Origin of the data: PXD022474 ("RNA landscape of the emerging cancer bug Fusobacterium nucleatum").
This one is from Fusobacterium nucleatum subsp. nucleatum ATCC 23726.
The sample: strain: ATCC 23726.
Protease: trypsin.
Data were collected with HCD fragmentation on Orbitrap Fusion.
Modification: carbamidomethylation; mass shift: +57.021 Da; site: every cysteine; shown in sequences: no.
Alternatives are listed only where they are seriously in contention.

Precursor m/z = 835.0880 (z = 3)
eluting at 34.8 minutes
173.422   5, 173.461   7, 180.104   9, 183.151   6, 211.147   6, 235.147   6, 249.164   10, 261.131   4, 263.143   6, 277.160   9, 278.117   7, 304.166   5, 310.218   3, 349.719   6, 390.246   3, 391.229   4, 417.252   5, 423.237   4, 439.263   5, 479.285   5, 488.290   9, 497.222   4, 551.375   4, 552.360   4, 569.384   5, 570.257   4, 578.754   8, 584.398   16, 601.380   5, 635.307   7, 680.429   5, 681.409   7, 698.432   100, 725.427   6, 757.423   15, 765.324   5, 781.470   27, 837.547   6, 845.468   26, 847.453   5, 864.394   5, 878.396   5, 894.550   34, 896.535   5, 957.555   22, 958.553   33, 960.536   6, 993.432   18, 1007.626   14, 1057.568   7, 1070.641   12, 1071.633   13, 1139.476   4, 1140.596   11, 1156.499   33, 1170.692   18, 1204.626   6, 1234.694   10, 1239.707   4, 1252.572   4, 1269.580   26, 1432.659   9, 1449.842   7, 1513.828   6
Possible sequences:
  VYEKDNDEYIYILM[+15.9949]PLALRE, confident
PTMs: oxidation on M14 | Precursor error: +2.8 ppm | Matched intensity: 65% | Cleavages seen: 14 of 19 | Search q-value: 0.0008 | Neutral mass: 2502.242 Da | Order taken from the database: V1-Y2, E3-D5, N6-D7, R19-E20
Interpreted peaks:
- int PL-CO, 183.151
- int PL, 211.147
- a2, 235.147
- int YI-CO, 249.164
- int LM[+15.9949], 261.131
- b2, 263.143
- int YI, 277.160
- y2, 304.166
- y6(2+), 349.719
- int IYI, 390.246
- y3, 417.252
- y7(2+), 423.237
- y4, 488.290
- b8(2+), 497.222
- int PLALR, 551.375
- b9(2+), 578.754
- y5, 601.380
- b5, 635.307
- y6-NH3, 681.409
- y6, 698.432
- y7-CH4SO, 781.470
- y7, 845.468
- b7, 864.394
- y8-CH4SO, 894.550
- y8, 958.553
- b8, 993.432
- y9, 1071.633
- b9-NH3, 1139.476
- b9, 1156.499
- y10, 1234.694
- b10, 1269.580
- b11, 1432.659